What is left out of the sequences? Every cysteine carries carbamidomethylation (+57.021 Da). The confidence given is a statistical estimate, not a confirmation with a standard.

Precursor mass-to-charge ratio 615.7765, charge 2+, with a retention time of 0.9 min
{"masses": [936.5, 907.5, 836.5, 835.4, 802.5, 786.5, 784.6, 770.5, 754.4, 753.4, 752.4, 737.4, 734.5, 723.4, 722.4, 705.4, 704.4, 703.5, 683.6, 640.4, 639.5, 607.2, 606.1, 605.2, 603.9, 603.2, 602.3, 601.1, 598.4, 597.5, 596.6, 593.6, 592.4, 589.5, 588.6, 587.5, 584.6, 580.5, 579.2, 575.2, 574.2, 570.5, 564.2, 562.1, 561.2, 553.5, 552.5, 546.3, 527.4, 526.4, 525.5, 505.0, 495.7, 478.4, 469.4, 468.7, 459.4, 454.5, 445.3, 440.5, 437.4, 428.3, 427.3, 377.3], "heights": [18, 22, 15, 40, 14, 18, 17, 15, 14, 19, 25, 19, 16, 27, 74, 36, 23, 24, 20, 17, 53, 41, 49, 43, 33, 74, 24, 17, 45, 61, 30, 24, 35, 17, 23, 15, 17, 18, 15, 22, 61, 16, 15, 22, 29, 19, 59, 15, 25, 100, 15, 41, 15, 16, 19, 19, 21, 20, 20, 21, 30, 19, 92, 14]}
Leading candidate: [-17.0265]-QMDSFIVHDR
Confidence in the match: almost certain, 99%
PTMs: cyclisation to pyroglutamate on the N-terminus
Formula: C53H79N15O17S
Mass error: -9.3 ppm
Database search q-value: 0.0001
Peaks accounted for:
- 427.3: y3
- 526.4: y4
- 639.5: y5
- 786.5: y6
- 437.4: y7^2
- 445.3: b4
- 592.4: b5
- 705.4: b6
- 428.3: y3 isotope
- 527.4: y4 isotope
- 640.4: y5 isotope

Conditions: The study profiles the proteome of Salmonella enterica serovar Typhimurium cells infected with the giant phage SPN3US. It compares them with an uninfected culture at 20 minutes post infection. Each sample's gel lane was cut into six slices that were analysed separately. The proteins were cleaved with trypsin. The instrument in this experiment was LTQ Orbitrap Velos. The fragment scans are low resolution (about ±0.5 m/z).